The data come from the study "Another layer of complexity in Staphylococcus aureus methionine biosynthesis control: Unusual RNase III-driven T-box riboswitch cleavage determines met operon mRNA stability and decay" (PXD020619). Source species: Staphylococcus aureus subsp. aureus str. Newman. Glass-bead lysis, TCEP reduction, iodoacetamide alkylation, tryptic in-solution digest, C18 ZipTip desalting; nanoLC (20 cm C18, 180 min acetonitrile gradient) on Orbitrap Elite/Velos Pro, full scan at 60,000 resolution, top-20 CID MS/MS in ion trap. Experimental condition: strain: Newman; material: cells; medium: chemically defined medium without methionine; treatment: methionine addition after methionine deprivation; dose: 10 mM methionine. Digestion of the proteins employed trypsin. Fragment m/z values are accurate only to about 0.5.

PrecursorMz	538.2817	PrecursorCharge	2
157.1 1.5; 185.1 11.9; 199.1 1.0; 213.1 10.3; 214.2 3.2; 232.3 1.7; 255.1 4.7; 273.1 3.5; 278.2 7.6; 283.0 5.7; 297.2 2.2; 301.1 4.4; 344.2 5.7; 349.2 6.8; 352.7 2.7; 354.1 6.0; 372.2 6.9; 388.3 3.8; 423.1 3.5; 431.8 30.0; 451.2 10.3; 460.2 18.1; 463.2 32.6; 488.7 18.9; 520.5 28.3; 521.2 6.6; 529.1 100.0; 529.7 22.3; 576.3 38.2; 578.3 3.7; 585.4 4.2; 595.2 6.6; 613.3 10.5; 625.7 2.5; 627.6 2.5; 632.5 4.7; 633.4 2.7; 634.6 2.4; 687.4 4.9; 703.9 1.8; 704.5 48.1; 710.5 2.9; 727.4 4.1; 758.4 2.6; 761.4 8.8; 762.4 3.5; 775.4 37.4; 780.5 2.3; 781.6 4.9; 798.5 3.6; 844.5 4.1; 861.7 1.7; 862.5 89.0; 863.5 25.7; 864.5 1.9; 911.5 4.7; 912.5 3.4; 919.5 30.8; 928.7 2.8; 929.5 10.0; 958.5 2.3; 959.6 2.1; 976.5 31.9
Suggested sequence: VGGSAQINAMK
Confidence: confident, 99%
PTMs: none
Molecular formula: C44H78N14O15S
Error: -0.3 ppm
Intensity explained: 80%
Bond coverage: 10 of 10
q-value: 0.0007
Neutral mass: 1074.549 Da
Labelled peaks:
157.1 1.5 b2+; 185.1 11.9 n/a; 199.1 1.0 n/a; 213.1 10.3 n/a; 214.2 3.2 n/a; 232.3 1.7 n/a; 255.1 4.7 n/a; 273.1 3.5 a4+; 278.2 7.6 y2+; 283.0 5.7 n/a; 297.2 2.2 n/a; 301.1 4.4 b4+; 344.2 5.7 n/a; 349.2 6.8 y3+; 352.7 2.7 y6++; 354.1 6.0 b5-H2O+; 372.2 6.9 b5+; 388.3 3.8 y7++; 423.1 3.5 n/a; 431.8 30.0 y8++; 451.2 10.3 y9-H2O++; 460.2 18.1 y9++; 463.2 32.6 y4+; 488.7 18.9 y10++; 520.5 28.3 n/a; 521.2 6.6 n/a; 529.1 100.0 p-H2O++; 529.7 22.3 n/a; 576.3 38.2 y5+; 578.3 3.7 n/a; 585.4 4.2 a7+; 595.2 6.6 b7-H2O+; 613.3 10.5 b7+; 625.7 2.5 n/a; 627.6 2.5 n/a; 632.5 4.7 n/a; 633.4 2.7 n/a; 634.6 2.4 n/a; 687.4 4.9 y6-NH3+; 703.9 1.8 n/a; 704.5 48.1 y6+; 710.5 2.9 b8-NH3+; 727.4 4.1 b8+; 758.4 2.6 y7-NH3+; 761.4 8.8 n/a; 762.4 3.5 n/a; 775.4 37.4 y7+; 780.5 2.3 b9-H2O+; 781.6 4.9 n/a; 798.5 3.6 b9+; 844.5 4.1 y8-H2O+; 861.7 1.7 n/a; 862.5 89.0 y8+; 863.5 25.7 y8+ isotope; 864.5 1.9 n/a; 911.5 4.7 b10-H2O+; 912.5 3.4 n/a; 919.5 30.8 y9+; 928.7 2.8 n/a; 929.5 10.0 b10+; 958.5 2.3 y10-H2O+; 959.6 2.1 n/a; 976.5 31.9 y10+